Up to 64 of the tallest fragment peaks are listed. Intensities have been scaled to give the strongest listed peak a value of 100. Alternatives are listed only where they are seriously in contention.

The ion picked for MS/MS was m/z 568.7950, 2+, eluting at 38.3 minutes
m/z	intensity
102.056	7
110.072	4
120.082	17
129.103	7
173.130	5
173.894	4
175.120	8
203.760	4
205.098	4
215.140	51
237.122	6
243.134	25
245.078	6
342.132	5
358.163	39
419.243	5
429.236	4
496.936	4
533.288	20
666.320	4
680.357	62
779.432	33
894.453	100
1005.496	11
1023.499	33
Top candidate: LEDVFNLMR
Certainty: secure, 99%
Also possible: none in contention
Molecular formula: C50H81N13O15S; Calculated mass: 1135.5696 Da; Precursor error: +5.2 ppm; Explained intensity: 89%; Backbone bonds with an ion: 7 of 8; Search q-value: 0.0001; Protein match: Multimeric flavodoxin WrbA (SAMN02745219_00014, A0A1M6A5A3); Observed mass: 1135.575 Da; Order not shown by the fragments: L7-M8
Fragment matches: 102.056 is imm E, 120.082 is imm F, 175.120 is y1, 215.140 is a2, 243.134 is b2, 245.078 is ED internal, 358.163 is b3, 419.243 is y3, 533.288 is y4, 680.357 is y5, 779.432 is y6, 894.453 is y7, 1005.496 is y8-H2O, 1023.499 is y8

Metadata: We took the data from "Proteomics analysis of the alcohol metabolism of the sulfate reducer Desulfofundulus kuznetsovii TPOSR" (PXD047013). Organism: Desulfofundulus sp. TPOSR. Conditions of this sample: strain: TPOSR (DSM 110707); genome: GCF_011393055.1; material: cells; treatment: lactate (20 mM) as electron donor; time: mid-exponential phase. Digestion enzyme: trypsin. Precursors were fragmented using HCD; instrument: Orbitrap Exploris 480.